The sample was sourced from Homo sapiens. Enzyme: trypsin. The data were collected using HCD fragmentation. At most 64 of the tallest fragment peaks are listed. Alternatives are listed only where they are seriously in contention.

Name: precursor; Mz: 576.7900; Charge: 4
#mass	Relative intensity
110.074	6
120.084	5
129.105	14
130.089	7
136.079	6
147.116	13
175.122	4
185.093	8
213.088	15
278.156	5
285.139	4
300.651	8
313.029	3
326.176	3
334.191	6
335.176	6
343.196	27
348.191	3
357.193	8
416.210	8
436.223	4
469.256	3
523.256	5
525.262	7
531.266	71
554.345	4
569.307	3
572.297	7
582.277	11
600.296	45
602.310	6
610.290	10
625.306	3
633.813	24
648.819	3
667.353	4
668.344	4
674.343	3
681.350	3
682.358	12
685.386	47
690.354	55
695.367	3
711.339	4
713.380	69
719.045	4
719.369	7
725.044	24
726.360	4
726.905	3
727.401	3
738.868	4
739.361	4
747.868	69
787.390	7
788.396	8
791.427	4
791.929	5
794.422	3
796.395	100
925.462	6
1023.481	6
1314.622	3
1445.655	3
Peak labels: 147.116 [y1]; 278.156 [y2]; 335.176 [y3]; 436.223 [y4]; 523.256 [y5]; 610.290 [y6]; 711.339 [y7]; 1023.481 [y10]; 633.813 [y12++]; 690.354 [y13++]; 747.868 [y14++]; 796.395 [y15++]; 531.266 [y15+++]; 682.358 [y19+++]; 725.044 [y20+++]; 416.210 [b3]; 600.296 [b5]; 300.651 [b5++]; 713.380 [b6]; 357.193 [b6++]; 925.462 [b8]; 130.089 [y1-NH3]; 738.868 [y14-H2O++]; 739.361 [y14-NH3++]; 787.390 [y15-H2O++]; 695.367 [b6-H2O]; 348.191 [b6-H2O++]; 681.350 [b12-NH3++]; 685.386 [a6]; 572.297 [prec-H2O++++]; 185.093 [internal PS]; 213.088 [internal PD]; 469.256 [internal QRPS]; 569.307 [internal PDLSR]
Sequences that fit:
* MQRPSLPDLSRPNTTSSTGMK | highly likely, 90%
Molecular formula: C94H162N30O33S2
Monoisotopic mass: 2303.1362 Da
Share of listed intensity explained: 80%
Taxon: Homo sapiens
Observed mass: 2303.131 Da
Order taken from the database: P4-S5, S10-R11, P12-T14